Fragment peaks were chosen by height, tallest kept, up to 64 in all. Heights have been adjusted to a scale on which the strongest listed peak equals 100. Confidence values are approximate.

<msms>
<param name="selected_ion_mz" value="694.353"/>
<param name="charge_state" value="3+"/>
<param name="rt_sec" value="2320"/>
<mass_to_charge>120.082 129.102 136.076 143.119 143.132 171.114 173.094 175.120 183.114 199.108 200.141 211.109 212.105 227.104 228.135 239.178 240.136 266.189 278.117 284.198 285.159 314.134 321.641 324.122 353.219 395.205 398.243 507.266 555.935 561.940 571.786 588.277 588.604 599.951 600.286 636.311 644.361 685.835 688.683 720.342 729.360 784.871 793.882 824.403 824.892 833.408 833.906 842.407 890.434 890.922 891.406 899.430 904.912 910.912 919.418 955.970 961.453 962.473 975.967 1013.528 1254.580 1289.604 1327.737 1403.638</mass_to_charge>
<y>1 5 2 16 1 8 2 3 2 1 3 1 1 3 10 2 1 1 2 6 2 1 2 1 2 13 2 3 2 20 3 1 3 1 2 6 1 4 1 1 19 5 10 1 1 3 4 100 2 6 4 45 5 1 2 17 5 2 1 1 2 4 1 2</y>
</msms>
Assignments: 175.120 is y(1) +R; 395.205 is y(3) +GY; 1013.528 is y(8); 507.266 is y(8)^2+; 571.786 is y(9)^2+ +E; 636.311 is y(10)^2+ +E; 685.835 is y(11)^2+ +V; 729.360 is y(12)^2+ +S; 793.882 is y(13)^2+ +E; 842.407 is y(14)^2+ +P; 899.430 is y(15)^2+ +N; 599.951 is y(15)^3+; 955.970 is y(16)^2+ +I; 171.114 is b(2) +GI; 284.198 is b(3) +I; 398.243 is b(4) +N; 720.342 is y(6)-NH3; 1254.580 is y(10)-NH3; 784.871 is y(13)-H2O^2+; 833.408 is y(14)-H2O^2+; 890.434 is y(15)-H2O^2+; 890.922 is y(15)-NH3^2+; 266.189 is b(3)-H2O; 143.119 is a(2); 688.683 is p-NH3^3+; 199.108 is int PE-CO; 200.141 is int IN-CO; 212.105 is int NP; 227.104 is int PE; 228.135 is int IN; 314.134 is int PES; 136.076 is imm(Y); 600.286 is y(15)^3+ isotope; 833.906 is y(14)-H2O^2+ isotope
Call: GIINPESVEEYIARDGYR (99%)
Mods: none
Intensity explained: 79%
Bond coverage: 11 of 17
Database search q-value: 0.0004
Precursor neutral mass: 2080.037 Da
Cleavage: one end was not made by the enzyme
Residues the ladder does not order: G1-I2, Y11-D15, G16-Y17

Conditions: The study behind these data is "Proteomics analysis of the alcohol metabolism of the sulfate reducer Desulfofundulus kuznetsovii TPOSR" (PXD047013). Organism: Desulfofundulus sp. TPOSR. The digest was prepared with trypsin. Measured on Orbitrap Exploris 480 (HCD).